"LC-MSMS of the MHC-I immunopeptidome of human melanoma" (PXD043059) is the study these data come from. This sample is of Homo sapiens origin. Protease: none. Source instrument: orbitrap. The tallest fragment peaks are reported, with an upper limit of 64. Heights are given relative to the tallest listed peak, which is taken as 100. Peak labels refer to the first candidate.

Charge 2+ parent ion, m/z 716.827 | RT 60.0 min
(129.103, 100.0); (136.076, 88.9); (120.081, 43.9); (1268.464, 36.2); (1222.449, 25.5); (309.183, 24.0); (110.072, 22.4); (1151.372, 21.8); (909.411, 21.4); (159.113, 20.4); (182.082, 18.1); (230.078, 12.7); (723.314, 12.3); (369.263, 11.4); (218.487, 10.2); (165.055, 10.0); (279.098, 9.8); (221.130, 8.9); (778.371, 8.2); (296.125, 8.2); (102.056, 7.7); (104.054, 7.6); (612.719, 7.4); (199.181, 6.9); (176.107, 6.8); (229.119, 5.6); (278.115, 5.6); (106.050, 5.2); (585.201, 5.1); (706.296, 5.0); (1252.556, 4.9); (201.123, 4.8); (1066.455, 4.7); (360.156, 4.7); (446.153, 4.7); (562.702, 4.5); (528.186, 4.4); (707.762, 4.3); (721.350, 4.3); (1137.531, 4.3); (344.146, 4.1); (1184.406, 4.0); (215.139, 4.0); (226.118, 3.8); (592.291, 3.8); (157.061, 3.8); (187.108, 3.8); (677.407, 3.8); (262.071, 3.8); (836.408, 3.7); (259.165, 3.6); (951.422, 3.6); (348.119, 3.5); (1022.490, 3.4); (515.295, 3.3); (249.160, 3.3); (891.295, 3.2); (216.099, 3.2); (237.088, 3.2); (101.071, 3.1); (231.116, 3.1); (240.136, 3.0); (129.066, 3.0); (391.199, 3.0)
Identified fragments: y1 182.082 | y2 296.125 | b2 187.108 | b6 721.350 | b7 778.371 | b8 909.411 | b9 1022.490 | b10 1137.531 | y2-H2O 278.115 | y2-NH3 279.098 | a2 159.113 | internal MID 360.156 | immonium E 102.056 | immonium M 104.054 | immonium Y 136.076
Best hit: SVKNYEGMIDNY 99%
Modified residues: none
Chemical formula: C62H93N15O22S
Calculated mass: 1431.6340 Da
Cleavages seen: 7 of 11
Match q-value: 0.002
From protein: Outer dense fiber protein 2 (ODF2, Q5BJF6)
Residues: 535-546
Observed mass: 1431.639 Da